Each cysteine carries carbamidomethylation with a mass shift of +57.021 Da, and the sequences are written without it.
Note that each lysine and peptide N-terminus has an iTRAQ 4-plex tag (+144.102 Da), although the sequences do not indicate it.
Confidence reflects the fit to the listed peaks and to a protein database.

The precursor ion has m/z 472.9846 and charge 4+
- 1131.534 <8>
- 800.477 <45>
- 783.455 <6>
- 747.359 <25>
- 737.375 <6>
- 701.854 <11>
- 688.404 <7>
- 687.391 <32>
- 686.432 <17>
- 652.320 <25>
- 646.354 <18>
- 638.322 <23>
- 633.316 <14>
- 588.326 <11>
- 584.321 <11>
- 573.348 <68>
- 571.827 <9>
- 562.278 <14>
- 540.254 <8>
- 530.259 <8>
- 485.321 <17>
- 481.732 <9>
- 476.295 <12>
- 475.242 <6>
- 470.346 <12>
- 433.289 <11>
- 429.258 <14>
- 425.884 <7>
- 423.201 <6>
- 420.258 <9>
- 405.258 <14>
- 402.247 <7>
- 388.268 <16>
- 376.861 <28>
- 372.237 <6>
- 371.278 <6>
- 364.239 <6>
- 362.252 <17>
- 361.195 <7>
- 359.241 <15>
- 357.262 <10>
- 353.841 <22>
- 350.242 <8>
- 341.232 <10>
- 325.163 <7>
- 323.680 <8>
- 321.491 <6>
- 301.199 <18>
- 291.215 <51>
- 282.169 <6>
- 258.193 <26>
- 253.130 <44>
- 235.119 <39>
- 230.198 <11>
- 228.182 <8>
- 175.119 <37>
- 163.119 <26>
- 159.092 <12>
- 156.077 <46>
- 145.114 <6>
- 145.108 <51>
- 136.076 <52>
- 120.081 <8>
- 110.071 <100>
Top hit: HEEHERPPFVAYPH
Chance of being right: 0.99
Mods: only the fixed ones
Precursor mass error: -2.4 ppm
Share of listed intensity explained: 37%
Backbone bonds with an ion: 9 of 13
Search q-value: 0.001
From protein: Cytochrome c oxidase subunit 6A1, mitochondrial (Cox6a1, P43024)
Location: 65-78
Precursor neutral mass: 1887.909 Da
Specificity: one end was not made by the enzyme
Order taken from the database: H4-R6, P8-F9
Peaks accounted for: 110.071 imm. H, 136.076 imm. Y, 145.108 tag ion, 156.077 y(1), 253.130 y(2), 235.119 y(2)-H2O, 652.320 b(9)++, 353.841 b(7)+++, 701.854 b(10)++, 481.732 b(6)++, 120.081 imm. F, 540.254 b(3), 530.259 b(7)++, 737.375 b(11)++, 321.491 b(6)+++, 282.169 b(1)

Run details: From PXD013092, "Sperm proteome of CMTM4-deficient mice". The biological material was derived from Mus musculus. Cleaved with trypsin. Recorded on Q Exactive.